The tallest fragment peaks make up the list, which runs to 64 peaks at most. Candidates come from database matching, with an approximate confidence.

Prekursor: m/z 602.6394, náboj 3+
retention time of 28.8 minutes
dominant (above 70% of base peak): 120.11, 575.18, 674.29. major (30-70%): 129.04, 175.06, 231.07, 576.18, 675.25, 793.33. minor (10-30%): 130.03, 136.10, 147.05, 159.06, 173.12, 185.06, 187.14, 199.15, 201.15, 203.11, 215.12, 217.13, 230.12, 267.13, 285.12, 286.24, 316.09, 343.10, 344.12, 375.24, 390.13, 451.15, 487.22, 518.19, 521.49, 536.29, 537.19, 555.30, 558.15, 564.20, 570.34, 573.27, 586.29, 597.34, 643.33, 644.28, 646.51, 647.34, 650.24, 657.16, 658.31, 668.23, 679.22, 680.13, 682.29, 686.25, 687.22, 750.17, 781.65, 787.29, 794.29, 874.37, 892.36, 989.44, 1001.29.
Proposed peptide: TELTGALMDSIVGQSQR, probability 0.99
Error: -1.4 ppm
Matched intensity: 39%
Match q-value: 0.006
Order not shown by the fragments: T1-E2, L3-A6, S15-Q16
Assignments: 175.06 is y1, 203.11 is a2, 231.07 is b2, 285.12 is y2-H2O, 316.09 is a3, 390.13 is y3, 518.19 is y4, 573.27 is b6, 575.18 is y5, 576.18 is y5+i, 658.31 is a7, 674.29 is y6, 675.25 is y6+i, 686.25 is b7, 687.22 is b7+i, 787.29 is y7, 874.37 is y8, 989.44 is y9

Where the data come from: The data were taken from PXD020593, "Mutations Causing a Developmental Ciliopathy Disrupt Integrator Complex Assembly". Species listed for the study: Drosophila melanogaster and Homo sapiens. Recorded for this sample: strain: S2. Protein digestion was performed with trypsin. The data come from Orbitrap Fusion. Fragments were measured at unit resolution, so match them within 0.5 m/z.